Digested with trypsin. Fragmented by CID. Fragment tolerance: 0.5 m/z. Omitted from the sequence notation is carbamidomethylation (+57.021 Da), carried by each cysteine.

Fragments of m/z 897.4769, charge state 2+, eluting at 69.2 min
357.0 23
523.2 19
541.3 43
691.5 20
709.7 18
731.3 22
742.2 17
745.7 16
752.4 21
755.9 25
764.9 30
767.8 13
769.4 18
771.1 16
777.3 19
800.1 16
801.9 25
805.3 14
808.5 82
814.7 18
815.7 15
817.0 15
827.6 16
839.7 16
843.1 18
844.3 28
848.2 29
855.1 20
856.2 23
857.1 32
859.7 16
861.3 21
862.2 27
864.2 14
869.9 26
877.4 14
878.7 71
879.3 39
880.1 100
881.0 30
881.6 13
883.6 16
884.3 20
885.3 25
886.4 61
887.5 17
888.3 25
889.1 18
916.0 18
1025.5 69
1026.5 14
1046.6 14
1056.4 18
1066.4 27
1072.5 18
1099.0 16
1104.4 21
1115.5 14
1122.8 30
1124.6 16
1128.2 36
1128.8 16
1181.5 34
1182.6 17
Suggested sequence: ALVNSQGVFTSDMALIK (0.99)
Mods: none | Formula: C79H132N20O25S | Precursor mass error: -0.0 ppm | Cleavages seen: 8 of 16 | Precursor neutral mass: 1792.939 Da | Residues whose order the peaks leave open: L2-V3, N4-Q6, D12-K17
Peak identities:
m/z 752.4: b8-NH3
m/z 755.9: y14 2+
m/z 769.4: b8
m/z 777.3: y7
m/z 862.2: y16 2+
m/z 878.7: y8
m/z 1025.5: y9
m/z 1026.5: y9 iso1
m/z 1104.4: b11
m/z 1124.6: y10
m/z 1181.5: y11
m/z 1182.6: y11 iso1